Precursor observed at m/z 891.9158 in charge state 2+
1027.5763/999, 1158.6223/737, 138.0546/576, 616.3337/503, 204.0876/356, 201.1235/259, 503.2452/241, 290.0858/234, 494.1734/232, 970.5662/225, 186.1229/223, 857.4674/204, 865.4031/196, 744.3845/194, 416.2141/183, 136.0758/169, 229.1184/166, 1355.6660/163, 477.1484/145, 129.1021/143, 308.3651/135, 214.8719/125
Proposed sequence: MTM[Oxidation]NMMGLLQLSGPDK (60%); M[Oxidation]TMNMMGLLQLSGPDK (40%)
Same sequence; the site is what is uncertain.
Observed mass: 1781.817 Da
What each peak is (first sequence):
y1-H2O 129.1021
internal-LS 201.1235
y4 416.2141
b4-NH3 477.1484
b4 494.1734
y5 503.2452
y6 616.3337
y7 744.3845
y8 857.4674
y9 970.5662
y10 1027.5763
y11 1158.6223

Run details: The protein sample was treated with trypsin for digestion. Mass spectrometer: Q Exactive Plus.